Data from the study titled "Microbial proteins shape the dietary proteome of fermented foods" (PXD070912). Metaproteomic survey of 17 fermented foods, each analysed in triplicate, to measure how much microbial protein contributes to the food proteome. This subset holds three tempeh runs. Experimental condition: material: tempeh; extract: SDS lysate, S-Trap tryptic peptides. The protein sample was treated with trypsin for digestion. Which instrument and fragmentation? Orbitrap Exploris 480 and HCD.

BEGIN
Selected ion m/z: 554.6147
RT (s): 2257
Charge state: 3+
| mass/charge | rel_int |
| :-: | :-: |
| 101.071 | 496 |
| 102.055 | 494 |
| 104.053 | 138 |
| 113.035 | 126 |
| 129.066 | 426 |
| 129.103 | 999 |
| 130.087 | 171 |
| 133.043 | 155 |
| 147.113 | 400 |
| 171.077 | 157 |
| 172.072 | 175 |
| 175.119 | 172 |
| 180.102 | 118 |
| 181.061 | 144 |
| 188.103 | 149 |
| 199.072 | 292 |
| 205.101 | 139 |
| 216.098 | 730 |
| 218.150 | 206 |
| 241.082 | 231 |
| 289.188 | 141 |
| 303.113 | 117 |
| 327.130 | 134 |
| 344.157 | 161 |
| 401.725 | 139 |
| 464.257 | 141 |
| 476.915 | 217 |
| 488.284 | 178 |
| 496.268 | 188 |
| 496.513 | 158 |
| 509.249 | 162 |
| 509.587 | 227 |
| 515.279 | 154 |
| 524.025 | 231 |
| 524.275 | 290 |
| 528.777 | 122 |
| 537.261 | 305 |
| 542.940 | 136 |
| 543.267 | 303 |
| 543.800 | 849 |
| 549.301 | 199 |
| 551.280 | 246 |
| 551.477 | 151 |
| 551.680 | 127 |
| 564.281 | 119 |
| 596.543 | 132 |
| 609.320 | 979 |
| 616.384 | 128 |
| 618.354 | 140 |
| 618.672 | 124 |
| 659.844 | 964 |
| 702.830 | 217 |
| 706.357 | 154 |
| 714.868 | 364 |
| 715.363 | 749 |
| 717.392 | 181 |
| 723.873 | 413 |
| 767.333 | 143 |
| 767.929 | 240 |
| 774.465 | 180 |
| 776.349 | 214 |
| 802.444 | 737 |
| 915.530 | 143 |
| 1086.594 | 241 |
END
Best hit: TNQTMGNIGEKAQAAK
Assignment confidence: almost certain
Other candidates: none found
Calculated mass: 1660.8203 Da; Matched intensity: 61%; Precursor neutral mass: 1660.822 Da; Order taken from the database: T1-N2, G6-N7, G9-E10, A12-Q13
Fragment ions: {"y1-H2O": 129.103, "y12^2": 609.320, "y13^2": 659.844, "y11^2": 543.800, "y14-NH3^2": 715.363, "y8": 802.444, "b2": 216.098, "Q immonium": 101.071, "E immonium": 102.055, "y14^2": 723.873, "y1": 147.113, "y14-H2O^2": 714.868, "b2-NH3": 199.072, "y11": 1086.594, "y2": 218.150, "y5": 488.284, "internal GN": 172.072, "y1-NH3": 130.087, "b3": 344.157, "a2": 188.103, "y9": 915.530, "y3": 289.188, "y8^2": 401.725, "M immonium": 104.053, "b3-NH3": 327.130, "y6": 616.384, "internal MGN": 303.113}